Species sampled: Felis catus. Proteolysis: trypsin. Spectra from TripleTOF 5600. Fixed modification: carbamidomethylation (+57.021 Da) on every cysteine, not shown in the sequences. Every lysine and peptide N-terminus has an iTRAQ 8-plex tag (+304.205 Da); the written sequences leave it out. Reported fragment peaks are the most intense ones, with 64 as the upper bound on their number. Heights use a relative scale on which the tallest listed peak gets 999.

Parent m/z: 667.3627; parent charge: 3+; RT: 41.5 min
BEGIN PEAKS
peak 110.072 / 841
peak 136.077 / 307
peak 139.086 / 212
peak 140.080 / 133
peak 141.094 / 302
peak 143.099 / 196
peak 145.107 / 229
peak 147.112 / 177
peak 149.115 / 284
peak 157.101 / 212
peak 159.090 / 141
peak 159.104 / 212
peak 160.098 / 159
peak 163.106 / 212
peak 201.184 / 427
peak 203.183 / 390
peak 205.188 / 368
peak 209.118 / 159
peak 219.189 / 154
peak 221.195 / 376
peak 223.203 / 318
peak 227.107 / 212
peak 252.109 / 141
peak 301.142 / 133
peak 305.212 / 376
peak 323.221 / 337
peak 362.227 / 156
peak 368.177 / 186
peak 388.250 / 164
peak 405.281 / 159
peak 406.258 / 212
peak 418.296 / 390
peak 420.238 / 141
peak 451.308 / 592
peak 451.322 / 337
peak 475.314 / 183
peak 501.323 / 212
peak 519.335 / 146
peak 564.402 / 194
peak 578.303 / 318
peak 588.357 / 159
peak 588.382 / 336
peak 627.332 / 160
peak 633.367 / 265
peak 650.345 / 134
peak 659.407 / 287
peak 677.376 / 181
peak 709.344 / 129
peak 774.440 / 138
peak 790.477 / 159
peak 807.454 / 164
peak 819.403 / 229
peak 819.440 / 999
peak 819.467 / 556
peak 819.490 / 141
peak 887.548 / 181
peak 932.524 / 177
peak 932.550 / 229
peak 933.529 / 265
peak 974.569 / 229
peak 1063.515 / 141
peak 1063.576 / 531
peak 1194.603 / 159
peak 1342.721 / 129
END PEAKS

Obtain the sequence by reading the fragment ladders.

The 3+ precursor at m/z 667.3627 corresponds to a neutral mass of 1999.066 Da.

y series, read from the C-terminus, starting from water plus a proton (19.018):
y1 451.322: +432.304 = K(+304.21)
y2 588.382: +137.060 = H
y3 659.407: +71.025 = A
Step from the final y ion to the whole peptide (MH+): 1340.67 = residues left unassigned

b ions: N-terminus first, starting mass one proton (1.007):
b1 406.258: +405.251 = T with the terminal +304.21
b2 519.335: +113.077 = L/I
b ion 819.440: +300.105 = possibly H + Y, or N + W
b ion 932.524: +113.084 = L/I
b ion 1063.576: +131.052 = M
b ion 1194.603: +131.027 = M

The complement of y 659.407 lies 147.07 from b 1194.603: F

The steps fix TL<300.105>LMMFAHK, where a mass stands for residues that they leave open. Mass does not tell L from I, so L stands for either.

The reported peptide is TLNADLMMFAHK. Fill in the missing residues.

- NAD: calculated 300.107, observed 300.105
Total: 1999.084 Da calculated, 1999.066 Da from the precursor.

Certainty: secure
Ion assignments: 819.440 b5 | 110.072 immonium H | 1063.576 b7 | 305.212 tag ion | 451.322 y1 | 588.382 y2 | 659.407 y3 | 406.258 b1 | 501.323 b2-H2O | 932.524 b6 | 1194.603 b8 | 519.335 b2